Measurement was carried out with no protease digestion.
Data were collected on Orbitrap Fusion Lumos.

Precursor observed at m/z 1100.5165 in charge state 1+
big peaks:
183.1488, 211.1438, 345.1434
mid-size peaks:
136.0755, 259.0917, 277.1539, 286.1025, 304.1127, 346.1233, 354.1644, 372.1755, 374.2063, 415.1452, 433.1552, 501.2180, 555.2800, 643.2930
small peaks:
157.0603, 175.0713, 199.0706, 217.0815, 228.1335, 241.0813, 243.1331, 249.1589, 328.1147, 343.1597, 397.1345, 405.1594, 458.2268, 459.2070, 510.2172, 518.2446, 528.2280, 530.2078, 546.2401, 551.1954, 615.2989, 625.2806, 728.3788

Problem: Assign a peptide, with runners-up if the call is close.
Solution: SSEELPLYY (0.99)

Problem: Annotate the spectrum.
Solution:
- y2 +YY, 345.1434
- y3 +L, 458.2268
- y4 +P, 555.2800
- b2 +SS, 175.0713
- b3 +E, 304.1127
- b4 +E, 433.1552
- b5 +L, 546.2401
- b6 +P, 643.2930
- b4-H2O, 415.1452
- b5-H2O, 528.2280
- b6-H2O, 625.2806
- a4, 405.1594
- a5, 518.2446
- a6, 615.2989
- internal SEE-H2O, 328.1147
- internal SEE, 346.1233
- internal EEL-H2O, 354.1644
- internal EEL, 372.1755
- internal PLY, 374.2063
- internal SEEL, 459.2070
- Imm-Y, 136.0755